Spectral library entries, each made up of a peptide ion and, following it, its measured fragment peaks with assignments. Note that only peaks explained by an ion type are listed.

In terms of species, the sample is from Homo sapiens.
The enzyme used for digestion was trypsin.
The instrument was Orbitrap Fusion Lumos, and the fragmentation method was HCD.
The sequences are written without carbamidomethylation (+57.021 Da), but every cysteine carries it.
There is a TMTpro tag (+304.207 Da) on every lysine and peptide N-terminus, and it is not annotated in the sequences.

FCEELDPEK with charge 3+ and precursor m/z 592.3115
[677.415, 100] "y(3)" / [870.399, 82] "b(4)" / [339.211, 71] "y(3)++" /
[451.320, 71] "y(1)" / [741.356, 55] "b(3)" / [580.363, 55] "y(2)" /
[452.283, 45] "b(1)" / [612.314, 38] "b(2)" / [1098.509, 33] "b(6)" /
[199.107, 16] "int. PE-CO" / [842.404, 15] "a(4)" / [792.442, 14] "y(4)" /
[562.352, 11] "y(2)-H2O" / [305.214, 11] "tag ion" / [120.081, 11] "F immonium" /
[713.362, 10] "a(3)" / [241.082, 10] "int. EE-H2O" / [227.102, 8] "int. PE" /
[983.483, 8] "b(5)" / [185.092, 7] "int. DP-CO" / [424.288, 7] "a(1)" /
[584.319, 6] "a(2)" / [259.092, 6] "int. EE" / [290.080, 5] "int. CE" /
[330.206, 4] "y(3)-H2O++" / [229.118, 4] "int. LD" / [213.087, 4] "int. DP" /
[396.725, 4] "y(4)++" / [852.389, 3] "b(4)-H2O" / [401.112, 3] "int. CEE-H2O" /
[955.487, 3] "a(5)" / [419.123, 2] "int. CEE" / [281.679, 2] "y(2)-H2O++" /
[1080.496, 2] "b(6)-H2O" / [905.526, 2] "y(5)" / [231.097, 2] "int. EE-CO" /
[342.130, 2] "int. DPE" / [659.404, 1] "y(3)-H2O"
Estimated probability: 99%

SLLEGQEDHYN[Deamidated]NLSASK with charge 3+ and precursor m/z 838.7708
[1176.607, 100] "b(8)" / [696.422, 73] "y(4)" / [1038.576, 73] "y(7)" /
[923.549, 66] "y(6)" / [110.071, 66] "H immonium" / [657.337, 64] "b(9)++" /
[538.353, 54] "y(2)" / [747.458, 50] "b(4)" / [618.416, 42] "b(3)" /
[609.390, 42] "y(3)" / [796.884, 39] "b(11)++ isotope" / [809.506, 36] "y(5)" /
[1201.639, 35] "y(8)" / [796.383, 34] "b(11)++" / [451.320, 33] "y(1)" /
[853.404, 30] "b(12)++" / [392.247, 27] "b(1)" / [505.331, 25] "b(2)" /
[1061.581, 23] "b(7)" / [739.371, 22] "b(10)++ isotope" / [833.103, 22] "prec-NH3+++" /
[225.098, 17] "int. DH-CO" / [738.869, 16] "b(10)++" / [932.538, 16] "b(6)" /
[669.853, 15] "y(9)++" / [1313.667, 15] "b(9)" / [305.215, 15] "tag ion" /
[944.957, 14] "b(14)-NH3++" / [804.478, 12] "b(5)" / [273.135, 11] "int. HY-CO" /
[416.156, 11] "int. DHY" / [253.093, 10] "int. DH" / [844.897, 9] "b(12)-NH3++" /
[1021.553, 9] "y(7)-NH3" / [1159.579, 9] "b(8)-NH3" / [136.076, 8] "Y immonium" /
[382.136, 7] "int. EDH" / [590.421, 7] "a(3)" / [944.456, 7] "b(14)-H2O++" /
[301.130, 7] "int. HY" / [727.367, 6] "y(10)++" / [186.087, 6] "int. GQ" /
[1285.674, 6] "a(9)" / [904.545, 6] "a(6)" / [1591.753, 5] "b(11)" /
[648.830, 5] "b(9)-NH3++" / [909.948, 5] "b(13)++" / [1023.488, 5] "b(16)-H2O++" /
[1020.564, 4] "y(7)-H2O" / [678.409, 4] "y(4)-H2O" / [844.393, 4] "b(12)-H2O++" /
[601.325, 4] "y(8)++" / [477.336, 4] "a(2)" / [939.950, 4] "y(14)-H2O++"
Estimated probability: 99%

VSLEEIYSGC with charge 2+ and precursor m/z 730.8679
[862.484, 100] "b(5)" / [179.048, 46] "y(1)" / [975.568, 39] "b(6)" /
[236.070, 37] "y(2)" / [733.442, 30] "b(4)" / [136.076, 21] "Y immonium" /
[404.283, 16] "b(1)" / [604.399, 16] "b(3)" / [323.102, 15] "y(3)" /
[491.315, 10] "b(2)" / [834.489, 8] "a(5)" / [947.573, 7] "a(6)" /
[1138.630, 6] "b(7)" / [486.165, 4] "y(4)" / [376.288, 3] "a(1)" /
[586.388, 3] "b(3)-H2O" / [468.155, 3] "y(4)-H2O" / [259.093, 3] "int. EE" /
[1110.636, 3] "a(7)" / [223.108, 3] "int. YS-CO" / [473.305, 2] "b(2)-H2O" /
[705.447, 2] "a(4)" / [576.404, 2] "a(3)" / [305.214, 2] "tag ion" /
[1225.662, 2] "b(8)" / [305.091, 2] "y(3)-H2O" / [251.103, 2] "int. YS" /
[957.557, 2] "b(6)-H2O" / [241.082, 2] "int. EE-H2O" / [844.473, 2] "b(5)-H2O" /
[1207.652, 1] "b(8)-H2O" / [218.059, 1] "y(2)-H2O" / [233.092, 1] "int. YS-H2O" /
[243.134, 1] "int. LE"
Estimated probability: 99%